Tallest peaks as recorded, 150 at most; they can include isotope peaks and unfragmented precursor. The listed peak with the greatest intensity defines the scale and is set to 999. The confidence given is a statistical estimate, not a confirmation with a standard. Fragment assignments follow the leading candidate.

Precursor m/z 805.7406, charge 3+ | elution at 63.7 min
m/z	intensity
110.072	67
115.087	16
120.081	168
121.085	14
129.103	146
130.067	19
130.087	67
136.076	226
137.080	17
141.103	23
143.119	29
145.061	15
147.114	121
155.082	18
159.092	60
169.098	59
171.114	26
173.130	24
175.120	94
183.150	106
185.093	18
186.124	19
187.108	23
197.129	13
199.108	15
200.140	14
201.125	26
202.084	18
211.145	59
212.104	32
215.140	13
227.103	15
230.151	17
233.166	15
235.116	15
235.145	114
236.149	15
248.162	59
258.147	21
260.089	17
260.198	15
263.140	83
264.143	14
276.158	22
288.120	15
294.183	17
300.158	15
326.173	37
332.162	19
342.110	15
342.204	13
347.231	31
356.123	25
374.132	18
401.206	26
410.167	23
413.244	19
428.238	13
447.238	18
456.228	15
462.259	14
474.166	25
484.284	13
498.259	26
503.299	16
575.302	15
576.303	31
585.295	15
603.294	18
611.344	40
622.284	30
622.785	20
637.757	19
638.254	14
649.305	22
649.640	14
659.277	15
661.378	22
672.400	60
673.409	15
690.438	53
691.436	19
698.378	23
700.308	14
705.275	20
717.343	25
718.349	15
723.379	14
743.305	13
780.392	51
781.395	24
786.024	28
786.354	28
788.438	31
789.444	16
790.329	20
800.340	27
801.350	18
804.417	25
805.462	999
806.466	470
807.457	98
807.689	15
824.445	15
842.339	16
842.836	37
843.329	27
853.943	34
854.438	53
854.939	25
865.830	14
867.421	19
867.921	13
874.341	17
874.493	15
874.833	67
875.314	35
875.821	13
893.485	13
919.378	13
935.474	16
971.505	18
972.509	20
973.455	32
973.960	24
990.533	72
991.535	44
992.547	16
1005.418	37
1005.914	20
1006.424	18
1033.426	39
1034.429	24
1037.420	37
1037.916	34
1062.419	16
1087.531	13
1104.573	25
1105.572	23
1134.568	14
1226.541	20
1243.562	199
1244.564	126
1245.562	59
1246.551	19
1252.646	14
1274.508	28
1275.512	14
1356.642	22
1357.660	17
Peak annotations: 175.12: y1 +R, 790.33: y6, 919.38: y7 +E, 1033.43: y8 +N, 1243.56: y10 +PI, 622.28: y10²⁺, 1356.64: y11 +I, 935.47: y16²⁺, 263.14: b2 +YV, 1226.54: y10-NH3, 235.15: a2, 288.12: int. TGE, 300.16: int. GEL, 401.21: int. ITGE, 413.24: int. GELI, 498.26: int. PITGE, 611.34: int. PITGEL, 110.07: imm. H, 136.08: imm. Y, 137.08: imm. Y 13C, 236.15: a2 13C, 264.14: b2 13C, 622.79: y10²⁺ 13C, 1034.43: y8 13C, 1244.56: y10 13C, 1245.56: y10 13C2
Top candidate: YVVSPITGELIPINEMSEHMR (fairly confident)
Calculated mass: 2414.1974 Da | Error: +1.1 ppm | Share of listed intensity explained: 22% | Residues whose order the peaks leave open: Y1-V2, V3-P5, I6-L10, P12-I13, M16-M20

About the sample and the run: Digestion: trypsin. Peptide fragmentation: HCD.